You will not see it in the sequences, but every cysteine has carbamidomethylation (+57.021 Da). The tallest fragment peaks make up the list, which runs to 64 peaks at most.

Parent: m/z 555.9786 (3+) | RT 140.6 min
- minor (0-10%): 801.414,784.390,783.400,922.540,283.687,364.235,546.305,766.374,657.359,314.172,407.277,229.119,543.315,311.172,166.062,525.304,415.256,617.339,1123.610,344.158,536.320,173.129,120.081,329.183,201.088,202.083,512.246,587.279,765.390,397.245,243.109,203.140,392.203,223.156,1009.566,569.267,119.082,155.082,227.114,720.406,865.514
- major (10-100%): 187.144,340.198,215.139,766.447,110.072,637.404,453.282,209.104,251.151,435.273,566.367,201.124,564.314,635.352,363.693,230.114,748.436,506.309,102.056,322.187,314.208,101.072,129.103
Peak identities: 203.140 (y2 +AI) | 340.198 (y3 +H) | 453.282 (y4 +I) | 566.367 (y5 +L) | 283.687 (y5²⁺) | 637.404 (y6 +A) | 766.447 (y7 +E) | 865.514 (y8 +V) | 922.540 (y9 +G) | 1009.566 (y10 +S) | 1123.610 (y11 +N) | 215.139 (b2 +TL) | 314.208 (b3 +V) | 415.256 (b4 +T) | 543.315 (b5 +Q) | 657.359 (b6 +N) | 801.414 (b8 +SG) | 322.187 (y3-H2O) | 435.273 (y4-H2O) | 748.436 (y7-H2O) | 617.339 (y12-H2O²⁺) | 397.245 (b4-H2O) | 525.304 (b5-H2O) | 783.400 (b8-H2O) | 784.390 (b8-NH3) | 187.144 (a2) | 173.129 (internal VT-CO) | 201.088 (internal EA) | 201.124 (internal VT) | 202.083 (internal NS) | 209.104 (internal HA) | 223.156 (internal IH-CO) | 229.119 (internal VE) | 230.114 (internal TQ) | 243.109 (internal QN) | 251.151 (internal IH) | 311.172 (internal VTQ-H2O) | 314.172 (internal EAL) | 329.183 (internal VTQ) | 344.158 (internal TQN) | 364.235 (internal LIH) | 101.072 (Q immonium) | 102.056 (E immonium) | 110.072 (H immonium)
Matches:
1. TLVTQNSGVEALIHAI (0.99)
Molecular formula: C73H124N20O24
Monoisotopic mass: 1664.9097 Da
Precursor error: +2.5 ppm
Matched intensity: 83%
Cleavages seen: 13 of 15
Protein's organism: Homo sapiens

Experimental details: This sample is of Homo sapiens origin. Sample details: material: stimulated saliva; extract: LysC and trypsin digest; method: nano-LC C18 reversed phase, Q Exactive HF, top12 DDA HCD. The peptide ions were fragmented by HCD.